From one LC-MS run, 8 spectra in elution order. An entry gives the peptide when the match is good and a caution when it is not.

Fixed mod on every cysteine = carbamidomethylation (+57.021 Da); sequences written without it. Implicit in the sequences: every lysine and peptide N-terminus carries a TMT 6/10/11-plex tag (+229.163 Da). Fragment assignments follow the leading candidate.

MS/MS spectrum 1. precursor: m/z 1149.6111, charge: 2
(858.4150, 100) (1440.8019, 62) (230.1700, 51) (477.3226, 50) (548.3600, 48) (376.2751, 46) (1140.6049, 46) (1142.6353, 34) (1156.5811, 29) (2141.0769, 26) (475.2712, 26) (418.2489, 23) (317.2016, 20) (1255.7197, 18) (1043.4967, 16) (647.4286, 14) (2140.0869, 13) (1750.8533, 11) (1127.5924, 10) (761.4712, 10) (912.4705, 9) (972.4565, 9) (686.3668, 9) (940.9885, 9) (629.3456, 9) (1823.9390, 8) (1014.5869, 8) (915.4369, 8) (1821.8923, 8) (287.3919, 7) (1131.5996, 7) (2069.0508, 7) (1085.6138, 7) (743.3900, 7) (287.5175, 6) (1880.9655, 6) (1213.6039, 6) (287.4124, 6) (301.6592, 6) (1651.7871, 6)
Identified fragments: y1 = 376.2751, y2 = 477.3226, y3 = 548.3600, y4 = 647.4286, y5 = 761.4712, y8 = 1014.5869, y9 = 1085.6138, y10 = 1142.6353, y11 = 1255.7197, y14 = 1440.8019, y19 = 1823.9390, y19^2+ = 912.4705, y20 = 1880.9655, y20^2+ = 940.9885, b1 = 317.2016, b2 = 418.2489, b3 = 475.2712, b5 = 629.3456, b6 = 686.3668, b7 = 743.3900, b8 = 858.4150, b9 = 915.4369, b10 = 972.4565, b11 = 1043.4967, b12 = 1156.5811, b13 = 1213.6039, b18 = 1651.7871, b19 = 1750.8533, b20 = 1821.8923, precursor-H2O^2+ = 1140.6049, tag ion = 230.1700
Interpretation: STGPGGGDGGALGAD[Dehydrated]GVNVATK (0.85); else none of these (0.15)
Elemental formula: C91[13C]8H162N26[15N]2O34
Precursor mass error: +2.6 ppm
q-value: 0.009
Measured neutral mass: 2297.208 Da

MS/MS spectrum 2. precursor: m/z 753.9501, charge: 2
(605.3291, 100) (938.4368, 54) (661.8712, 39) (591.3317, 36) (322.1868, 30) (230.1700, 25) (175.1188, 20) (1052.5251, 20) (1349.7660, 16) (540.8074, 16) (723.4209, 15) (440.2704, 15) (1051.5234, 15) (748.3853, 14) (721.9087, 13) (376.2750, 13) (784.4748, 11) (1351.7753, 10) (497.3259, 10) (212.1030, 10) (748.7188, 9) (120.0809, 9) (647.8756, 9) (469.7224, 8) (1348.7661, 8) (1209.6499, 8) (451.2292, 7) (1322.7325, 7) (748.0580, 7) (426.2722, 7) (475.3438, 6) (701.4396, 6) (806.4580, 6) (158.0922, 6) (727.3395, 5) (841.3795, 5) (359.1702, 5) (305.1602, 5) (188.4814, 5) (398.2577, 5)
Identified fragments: y1 = 376.2750, y2 = 475.3438, y4 = 723.4209, b6 = 784.4748, tag ion = 230.1700
Interpretation: GLALAEPEVK, carrying a sodium ion in place of a proton (+21.982 Da) at an undetermined site (0.40); else none of these (0.60)
Measured neutral mass: 1505.886 Da

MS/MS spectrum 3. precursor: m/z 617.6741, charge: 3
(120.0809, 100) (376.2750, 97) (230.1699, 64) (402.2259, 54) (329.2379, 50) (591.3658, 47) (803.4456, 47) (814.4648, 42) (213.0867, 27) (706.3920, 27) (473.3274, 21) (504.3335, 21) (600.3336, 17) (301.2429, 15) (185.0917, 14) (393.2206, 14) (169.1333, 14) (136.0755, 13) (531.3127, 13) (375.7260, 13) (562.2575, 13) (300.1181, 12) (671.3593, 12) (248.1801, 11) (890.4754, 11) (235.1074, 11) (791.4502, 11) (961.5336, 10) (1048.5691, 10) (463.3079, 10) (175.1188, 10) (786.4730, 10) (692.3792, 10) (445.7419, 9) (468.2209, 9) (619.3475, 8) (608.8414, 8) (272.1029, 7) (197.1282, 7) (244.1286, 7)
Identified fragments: y1 = 376.2750, y2 = 504.3335, y3 = 591.3658, y4 = 706.3920, y5 = 803.4456, y5^2+ = 402.2259, y6 = 890.4754, y6^2+ = 445.7419, b1 = 329.2379, b2 = 531.3127, b5 = 814.4648, b6 = 961.5336, b7 = 1048.5691, y5-H2O^2+ = 393.2206, b3-H2O = 600.3336, a1 = 301.2429, a5 = 786.4730, internal PV-CO = 169.1333, internal SP = 185.0917, internal PV = 197.1282, internal PD = 213.0867, internal FS = 235.1074, internal SPD = 300.1181, Imm-F = 120.0809, tag ion = 230.1699
Interpretation: VW[Oxidation]SPVFSPDSQK (0.75); else none of these (0.25)
Measured neutral mass: 1850.000 Da

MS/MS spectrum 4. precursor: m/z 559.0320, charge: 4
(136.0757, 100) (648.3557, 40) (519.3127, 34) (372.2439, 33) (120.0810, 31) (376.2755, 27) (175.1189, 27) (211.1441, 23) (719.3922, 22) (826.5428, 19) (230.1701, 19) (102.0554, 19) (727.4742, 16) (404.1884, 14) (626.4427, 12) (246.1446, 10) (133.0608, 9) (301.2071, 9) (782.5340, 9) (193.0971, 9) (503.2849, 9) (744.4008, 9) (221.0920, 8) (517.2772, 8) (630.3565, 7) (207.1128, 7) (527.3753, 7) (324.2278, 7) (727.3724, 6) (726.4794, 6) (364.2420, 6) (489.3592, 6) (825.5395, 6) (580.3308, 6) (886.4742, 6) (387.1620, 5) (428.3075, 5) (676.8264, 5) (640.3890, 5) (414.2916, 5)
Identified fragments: y1 = 175.1189, y3 = 404.1884, y4 = 517.2772, y5 = 630.3565, y6 = 744.4008, b1 = 301.2071, b2 = 372.2439, b3 = 519.3127, b4 = 648.3557, b5 = 719.3922, y3-NH3 = 387.1620, y6-NH3 = 727.3724, internal YG-CO = 193.0971, internal YG = 221.0920, Imm-E = 102.0554, Imm-F = 120.0810, Imm-Y = 136.0757, tag ion = 230.1701
Interpretation: AAFEAYGEVNSVNLINDR with a sodium ion in place of a proton (+21.982 Da) (unlocalised) (0.90)
Measured neutral mass: 2232.099 Da

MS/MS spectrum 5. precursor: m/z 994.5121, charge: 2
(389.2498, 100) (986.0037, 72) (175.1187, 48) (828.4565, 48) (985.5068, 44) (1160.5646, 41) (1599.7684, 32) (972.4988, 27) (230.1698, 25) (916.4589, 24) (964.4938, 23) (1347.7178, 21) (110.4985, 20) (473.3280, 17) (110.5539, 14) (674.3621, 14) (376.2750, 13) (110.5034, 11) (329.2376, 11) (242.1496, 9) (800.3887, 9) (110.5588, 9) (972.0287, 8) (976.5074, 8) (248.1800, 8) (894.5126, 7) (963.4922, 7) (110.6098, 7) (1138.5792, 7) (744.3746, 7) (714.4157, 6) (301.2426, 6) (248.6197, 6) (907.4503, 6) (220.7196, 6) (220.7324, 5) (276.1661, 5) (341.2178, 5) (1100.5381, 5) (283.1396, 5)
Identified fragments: y1 = 175.1187, y2 = 276.1661, y3 = 389.2498, y6 = 714.4157, y7 = 828.4565, b1 = 329.2376, b4 = 744.3746, b8 = 1160.5646, b12 = 1599.7684, a1 = 301.2426, precursor-H2O^2+ = 985.5068, precursor-NH3^2+ = 986.0037, tag ion = 230.1698
Interpretation: VYTELTSDNPIDLTR + a sodium ion in place of a proton (+21.982 Da) (site open) (0.90)
Measured neutral mass: 1987.010 Da

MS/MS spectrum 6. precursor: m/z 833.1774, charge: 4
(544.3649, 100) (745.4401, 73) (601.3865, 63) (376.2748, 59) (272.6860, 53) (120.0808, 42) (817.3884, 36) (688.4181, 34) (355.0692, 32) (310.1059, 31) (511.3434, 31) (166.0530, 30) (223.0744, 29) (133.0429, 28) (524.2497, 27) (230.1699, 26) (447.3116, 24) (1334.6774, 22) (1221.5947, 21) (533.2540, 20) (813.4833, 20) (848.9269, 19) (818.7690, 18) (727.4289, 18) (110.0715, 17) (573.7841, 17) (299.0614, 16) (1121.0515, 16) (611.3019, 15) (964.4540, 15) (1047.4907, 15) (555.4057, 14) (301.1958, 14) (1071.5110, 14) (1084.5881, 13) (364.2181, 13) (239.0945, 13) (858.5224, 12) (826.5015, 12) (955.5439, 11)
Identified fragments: y1 = 376.2748, y2 = 447.3116, y3 = 544.3649, y3^2+ = 272.6860, y4 = 601.3865, y4^2+ = 301.1958, y5 = 688.4181, y6 = 745.4401, y7 = 858.5224, b6 = 817.3884, b7 = 964.4540, b10 = 1221.5947, b11 = 1334.6774, b15^2+ = 848.9269, b18^2+ = 1071.5110, b19^2+ = 1121.0515, y6-H2O = 727.4289, y6-H2O^2+ = 364.2181, b8-H2O = 1047.4907, Imm-H = 110.0715, Imm-F = 120.0808, Imm-C(cam) = 133.0429, tag ion = 230.1699
Interpretation: TDANGEFTVGIPHAGW[Oxidation]WGVCALGSGPAK (0.35); else TDANGEFTVGIPHAGWW[Oxidation]GVCALGSGPAK (0.35); else none of these (0.30)
The doubt is over which residue is modified.
Measured neutral mass: 3328.680 Da

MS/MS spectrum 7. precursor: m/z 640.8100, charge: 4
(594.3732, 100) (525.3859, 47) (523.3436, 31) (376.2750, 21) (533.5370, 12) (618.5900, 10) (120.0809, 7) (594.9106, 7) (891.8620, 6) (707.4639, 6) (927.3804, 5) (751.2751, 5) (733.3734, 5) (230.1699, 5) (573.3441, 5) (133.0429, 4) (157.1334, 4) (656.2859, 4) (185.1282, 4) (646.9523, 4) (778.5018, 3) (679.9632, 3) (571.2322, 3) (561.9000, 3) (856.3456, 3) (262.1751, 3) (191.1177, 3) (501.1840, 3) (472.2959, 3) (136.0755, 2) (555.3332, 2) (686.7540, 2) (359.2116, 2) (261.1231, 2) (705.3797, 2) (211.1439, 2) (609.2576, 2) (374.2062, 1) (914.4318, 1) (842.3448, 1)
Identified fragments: y1 = 376.2750, y2 = 523.3436, y2^2+ = 262.1751, y4 = 707.4639, y5 = 778.5018, y14^2+ = 914.4318, b1 = 359.2116, b2 = 472.2959, b3 = 573.3441, b4 = 733.3734, b3-H2O = 555.3332, a4 = 705.3797, internal LA-CO = 157.1334, internal LA = 185.1282, internal PL = 211.1439, Imm-F = 120.0809, Imm-C(cam) = 133.0429, tag ion = 230.1699
Interpretation: EITCPCDDNEPLAALAFK with a calcium ion in place of two protons (+37.947 Da) (unlocalised) (0.90)
Measured neutral mass: 2559.211 Da

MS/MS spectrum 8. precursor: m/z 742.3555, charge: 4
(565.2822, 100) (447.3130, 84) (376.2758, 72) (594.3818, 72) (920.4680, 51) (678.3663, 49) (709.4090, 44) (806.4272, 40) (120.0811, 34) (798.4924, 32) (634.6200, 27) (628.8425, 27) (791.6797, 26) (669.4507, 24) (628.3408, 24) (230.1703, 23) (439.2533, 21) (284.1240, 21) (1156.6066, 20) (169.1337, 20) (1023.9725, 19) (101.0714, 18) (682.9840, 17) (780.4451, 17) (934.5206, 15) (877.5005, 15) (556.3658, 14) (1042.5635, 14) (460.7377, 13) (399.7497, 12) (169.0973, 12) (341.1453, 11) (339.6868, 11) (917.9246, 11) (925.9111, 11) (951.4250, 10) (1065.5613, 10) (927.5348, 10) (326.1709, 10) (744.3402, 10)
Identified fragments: y1 = 376.2758, y2 = 447.3130, y3 = 594.3818, y4 = 709.4090, y5 = 780.4451, y6 = 877.5005, y6^2+ = 439.2533, y7 = 934.5206, y8 = 1065.5613, y14^2+ = 925.9111, y16^2+ = 1023.9725, b3 = 565.2822, b4 = 678.3663, b5 = 806.4272, b6 = 920.4680, internal PA = 169.0973, internal PAD = 284.1240, internal PVE = 326.1709, internal GPAD = 341.1453, Imm-Q = 101.0714, Imm-F = 120.0811, tag ion = 230.1703
Interpretation: GYDLQNPVEENIFDMGPADFAK + a calcium ion in place of two protons (+37.947 Da) (site open) (0.90)
Measured neutral mass: 2965.393 Da

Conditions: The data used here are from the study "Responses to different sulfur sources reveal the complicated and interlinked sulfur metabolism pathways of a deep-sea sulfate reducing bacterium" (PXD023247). Species of origin: Oceanidesulfovibrio marinus. The sample: run type: fraction series; strain: CS1; material: cells. enzyme=trypsin. Spectra were recorded on Q Exactive Plus using HCD fragmentation.